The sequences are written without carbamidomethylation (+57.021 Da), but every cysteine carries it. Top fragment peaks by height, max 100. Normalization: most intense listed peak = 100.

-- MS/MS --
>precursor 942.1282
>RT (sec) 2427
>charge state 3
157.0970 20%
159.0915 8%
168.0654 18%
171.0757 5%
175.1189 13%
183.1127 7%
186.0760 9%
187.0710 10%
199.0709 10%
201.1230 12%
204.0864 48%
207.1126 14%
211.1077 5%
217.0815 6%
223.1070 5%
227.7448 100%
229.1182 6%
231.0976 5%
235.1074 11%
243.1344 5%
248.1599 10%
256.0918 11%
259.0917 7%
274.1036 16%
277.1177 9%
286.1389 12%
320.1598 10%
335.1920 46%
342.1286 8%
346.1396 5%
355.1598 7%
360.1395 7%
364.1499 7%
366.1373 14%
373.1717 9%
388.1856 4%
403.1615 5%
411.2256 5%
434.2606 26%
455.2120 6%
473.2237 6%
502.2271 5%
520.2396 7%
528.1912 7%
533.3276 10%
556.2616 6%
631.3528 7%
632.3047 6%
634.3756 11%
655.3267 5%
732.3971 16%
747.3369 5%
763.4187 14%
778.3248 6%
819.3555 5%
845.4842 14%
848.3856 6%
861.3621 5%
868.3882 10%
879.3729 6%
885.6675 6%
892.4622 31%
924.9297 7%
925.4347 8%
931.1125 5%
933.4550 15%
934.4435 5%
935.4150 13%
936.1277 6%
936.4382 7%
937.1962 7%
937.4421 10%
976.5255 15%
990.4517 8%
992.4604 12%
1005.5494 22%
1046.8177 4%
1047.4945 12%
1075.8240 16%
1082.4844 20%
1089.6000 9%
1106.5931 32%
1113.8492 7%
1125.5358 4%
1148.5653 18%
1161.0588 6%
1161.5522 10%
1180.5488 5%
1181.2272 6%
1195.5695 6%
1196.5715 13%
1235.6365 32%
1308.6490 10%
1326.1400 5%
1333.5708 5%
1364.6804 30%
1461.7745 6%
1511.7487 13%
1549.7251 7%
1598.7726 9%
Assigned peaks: [(157.0970, "b2"), (732.3971, "y6"), (976.5255, "y8"), (845.4842, "y7"), (1196.5715, "y21^2"), (175.1189, "y1"), (320.1598, "b3"), (1161.5522, "y20^2 13C"), (868.3882, "b16^2"), (1089.6000, "y9"), (925.4347, "b17^2 13C"), (990.4517, "b18^2"), (924.9297, "b17^2"), (631.3528, "y5"), (1461.7745, "y13"), (936.1277, "precursor-H2O^3"), (1161.0588, "y20^2"), (1326.1400, "y23-NH3^2"), (1125.5358, "y19^2")]
Proposed sequence: VGYLAASQCFHEGTDVIMLTTNQIR (prob. 0.99)
Modified residues: only the fixed ones
Theoretical neutral mass: 2823.3684 Da
Precursor error: -2.0 ppm
Cleavages seen: 12 of 24
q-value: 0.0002
Stretches of unproven order: V1-G2, S7-E12, G13-V16, T21-I24
Looks chimeric with: VGESFEETLEETVVSTK (2+), giving y2 248.1599, b3 286.1389, y3 335.1920, b4 373.1717, y4 434.2606, b5 520.2396, y5 533.3276, y6 634.3756, y7 763.4187, b7 778.3248, b8 879.3729, y8 892.4622, b9 992.4604, y9 1005.5494, y10 1106.5931, y11 1235.6365, y12 1364.6804, y13 1511.7487, b14 1549.7251, y14 1598.7726

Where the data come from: The digest was prepared with trypsin. MS/MS fragmentation: HCD.